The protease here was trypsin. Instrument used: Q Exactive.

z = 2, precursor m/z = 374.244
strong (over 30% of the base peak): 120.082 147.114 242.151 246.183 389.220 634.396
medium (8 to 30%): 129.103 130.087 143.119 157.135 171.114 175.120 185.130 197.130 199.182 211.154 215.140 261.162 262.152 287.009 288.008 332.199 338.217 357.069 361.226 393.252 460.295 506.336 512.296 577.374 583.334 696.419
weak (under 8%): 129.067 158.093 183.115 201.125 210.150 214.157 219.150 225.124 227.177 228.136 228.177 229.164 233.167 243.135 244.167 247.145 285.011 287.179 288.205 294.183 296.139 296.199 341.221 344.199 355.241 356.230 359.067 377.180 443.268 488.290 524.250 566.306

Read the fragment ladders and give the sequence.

Precursor record: m/z 374.244 | charge 2+ | neutral mass 746.473 Da.

The y ladder begins at 19.018 (water plus a proton) and is read from the C-terminus:
y1 147.114: +128.096 = K
y2 246.183: +99.069 = V
y3 393.252: +147.069 = F
y4 506.336: +113.084 = L/I
y5 577.374: +71.038 = A
y6 634.396: +57.022 = G
From the end of the y ladder to the whole peptide (MH+): 113.08 = L/I

b series, read from the N-terminus, starting from a proton (1.007):
b2 171.114: +170.107 = a gap (could be A + V, or G + L/I, in either order)
b3 242.151: +71.037 = A

Match: LGALFVK, calculated mass 746.469 Da. The steps do not tell L from I, so the letters chosen there are not shown by the ladders.

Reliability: very high
Matched peaks: 120.082 = immonium F, 129.067 = internal GA, 129.103 = y1-H2O+, 130.087 = y1-NH3+, 143.119 = a2+, 147.114 = y1+, 157.135 = internal AL-CO, 171.114 = b2+, 185.130 = internal AL, 214.157 = a3+, 219.150 = internal FV-CO, 233.167 = internal LF-CO, 242.151 = b3+, 246.183 = y2+, 247.145 = internal FV, 261.162 = internal LF, 332.199 = internal ALF, 389.220 = internal GALF, 393.252 = y3+, 506.336 = y4+, 577.374 = y5+, 634.396 = y6+